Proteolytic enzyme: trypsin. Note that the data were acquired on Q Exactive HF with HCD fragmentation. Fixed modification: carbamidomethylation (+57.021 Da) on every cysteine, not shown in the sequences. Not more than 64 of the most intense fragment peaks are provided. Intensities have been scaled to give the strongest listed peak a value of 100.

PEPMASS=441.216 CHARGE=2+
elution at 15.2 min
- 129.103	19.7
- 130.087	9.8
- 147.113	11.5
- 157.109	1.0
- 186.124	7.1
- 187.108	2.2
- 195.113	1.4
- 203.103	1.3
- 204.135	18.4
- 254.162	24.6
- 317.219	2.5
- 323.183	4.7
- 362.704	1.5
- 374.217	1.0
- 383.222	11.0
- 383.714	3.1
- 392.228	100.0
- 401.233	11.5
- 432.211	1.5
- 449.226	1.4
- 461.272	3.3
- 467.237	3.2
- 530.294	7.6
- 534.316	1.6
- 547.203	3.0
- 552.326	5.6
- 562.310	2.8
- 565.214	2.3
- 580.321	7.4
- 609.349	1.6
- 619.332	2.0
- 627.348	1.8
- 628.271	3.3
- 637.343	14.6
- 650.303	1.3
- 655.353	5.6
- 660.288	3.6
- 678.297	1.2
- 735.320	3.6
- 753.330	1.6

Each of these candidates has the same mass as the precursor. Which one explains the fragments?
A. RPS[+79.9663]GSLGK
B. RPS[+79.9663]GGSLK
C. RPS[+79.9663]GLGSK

Answer: A
Compare the matched b and y ions: 9 for A, 5 for B and 5 for C.

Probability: 0.99
Annotation: 129.103 -> y1-H2O, 130.087 -> y1-NH3, 147.113 -> y1, 186.124 -> y2-H2O, 187.108 -> y2-NH3, 204.135 -> y2, 254.162 -> b2, 317.219 -> y3, 323.183 -> b3-H3PO4, 392.228 -> p-H3PO4++, 432.211 -> p-H2O++, 461.272 -> y5, 467.237 -> b5-H3PO4, 530.294 -> y6-H3PO4, 547.203 -> b5-H2O, 565.214 -> b5, 580.321 -> b6-H3PO4, 627.348 -> y7-H3PO4, 628.271 -> y6, 637.343 -> b7-H3PO4, 650.303 -> a6, 660.288 -> b6-H2O, 678.297 -> b6, 735.320 -> b7